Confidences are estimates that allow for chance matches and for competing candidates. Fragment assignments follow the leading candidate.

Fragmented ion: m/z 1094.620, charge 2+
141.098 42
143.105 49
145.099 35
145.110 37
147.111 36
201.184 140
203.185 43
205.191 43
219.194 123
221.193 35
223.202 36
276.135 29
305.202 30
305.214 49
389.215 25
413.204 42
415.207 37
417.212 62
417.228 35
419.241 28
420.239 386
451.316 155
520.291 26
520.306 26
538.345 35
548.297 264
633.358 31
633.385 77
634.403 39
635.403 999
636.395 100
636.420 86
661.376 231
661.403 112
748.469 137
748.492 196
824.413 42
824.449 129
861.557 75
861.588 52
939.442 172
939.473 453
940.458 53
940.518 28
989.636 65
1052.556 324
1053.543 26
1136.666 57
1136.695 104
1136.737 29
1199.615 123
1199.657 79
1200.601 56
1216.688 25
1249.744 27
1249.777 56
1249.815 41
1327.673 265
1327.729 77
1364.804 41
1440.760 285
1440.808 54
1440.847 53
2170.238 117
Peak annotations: y1 at 451.316; y2 at 538.345; y3 at 635.403; y4 at 748.492; y5 at 861.557; y6 at 989.636; y7 at 1136.695; y8 at 1249.777; y9 at 1364.804; b1 at 420.239; b2 at 548.297; b3 at 661.376; b4 at 824.449; b5 at 939.473; b6 at 1052.556; b7 at 1199.615; b8 at 1327.673; b9 at 1440.760; a2 at 520.306; a3 at 633.385; internal-FQ at 276.135; internal-IFQ at 389.215; intact tag at 305.214; b6 isotope at 1053.543; b7 isotope at 1200.601
Interpretation: [iTRAQ8plex]-DQIYDIFQLLPSK[iTRAQ8plex]
ID confidence: 99%
Modifications: an iTRAQ 8-plex tag on the N-terminus and an iTRAQ 8-plex tag on K13
Calculated monoisotopic mass: 2187.2401 Da
Bond coverage: 12 of 12
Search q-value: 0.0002
Precursor neutral mass: 2187.225 Da
Order not shown by the fragments: none

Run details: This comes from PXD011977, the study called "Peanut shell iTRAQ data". Organism of origin: Arachis hypogaea. Experimental condition: run type: fraction series; material: shell; extract: high-pH reversed-phase peptide fraction; itraq channels: mixed treatment conditions. The digest was prepared with trypsin. Source instrument: TripleTOF 5600.